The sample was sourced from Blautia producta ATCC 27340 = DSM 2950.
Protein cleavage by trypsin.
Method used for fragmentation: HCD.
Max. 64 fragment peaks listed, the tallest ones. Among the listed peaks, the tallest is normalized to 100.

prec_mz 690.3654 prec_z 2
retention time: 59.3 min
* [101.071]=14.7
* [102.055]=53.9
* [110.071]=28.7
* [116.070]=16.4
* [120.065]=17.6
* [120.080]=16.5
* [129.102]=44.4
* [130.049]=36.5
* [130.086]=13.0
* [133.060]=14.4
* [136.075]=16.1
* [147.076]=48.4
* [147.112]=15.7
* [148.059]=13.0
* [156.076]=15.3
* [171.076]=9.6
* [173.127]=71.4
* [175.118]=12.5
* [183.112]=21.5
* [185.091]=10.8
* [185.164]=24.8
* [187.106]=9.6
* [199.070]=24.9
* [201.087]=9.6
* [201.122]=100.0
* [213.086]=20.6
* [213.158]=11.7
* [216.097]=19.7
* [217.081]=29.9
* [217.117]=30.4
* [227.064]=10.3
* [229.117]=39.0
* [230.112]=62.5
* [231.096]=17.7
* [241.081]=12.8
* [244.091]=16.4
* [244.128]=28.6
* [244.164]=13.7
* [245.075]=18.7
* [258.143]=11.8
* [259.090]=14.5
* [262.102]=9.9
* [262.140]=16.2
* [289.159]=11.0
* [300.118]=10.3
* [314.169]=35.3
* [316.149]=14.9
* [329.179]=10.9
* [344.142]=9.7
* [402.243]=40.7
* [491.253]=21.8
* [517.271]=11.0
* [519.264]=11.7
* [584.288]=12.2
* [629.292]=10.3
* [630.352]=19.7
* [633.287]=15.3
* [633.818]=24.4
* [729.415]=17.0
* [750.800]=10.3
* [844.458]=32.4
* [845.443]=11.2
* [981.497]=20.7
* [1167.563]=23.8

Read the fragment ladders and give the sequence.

Charge 2+ and m/z 690.3654 put the neutral mass of the precursor at 1378.716 Da.

Take water plus a proton (19.018) as the start and read the y series from the C-terminus:
y1 175.118: +156.100 = R
y? 289.159: +114.041 = maybe N, or G + G
y? 402.243: +113.084 = L/I
y? 517.271: +115.028 = D
y? 630.352: +113.081 = L/I
y? 729.415: +99.063 = V
y? 844.458: +115.043 = D
y? 981.497: +137.039 = H
y? 1167.563: +186.066 = a gap that could be W, or A + D, or E + G
Subtracting the last y ion from MH+: 212.16 = a gap that could be L/I + V

Reading, N- to C-terminus: [212.16 Da][186.066 Da]HDVLDL[114.041 Da]R (unresolved stretches are given as masses). Leu and Ile weigh the same, so both are written L.

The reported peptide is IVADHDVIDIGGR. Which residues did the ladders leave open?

- IV: calculated 212.152, observed 212.16
- AD: calculated 186.064, observed 186.066
- GG: calculated 114.043, observed 114.041
Calculated mass 1378.720 Da; observed 1378.716 Da.

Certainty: confident
Fragment matches:
175.118,y1 +R
289.159,y3 +GG
402.243,y4 +I
517.271,y5 +D
630.352,y6 +I
729.415,y7 +V
844.458,y8 +D
981.497,y9 +H
491.253,y9^2+
1167.563,y11 +AD
584.288,y11^2+
633.818,y12^2+ +V
213.158,b2 +IV
633.287,b6-H2O
845.443,b8-H2O
185.164,a2
110.071,imm(H)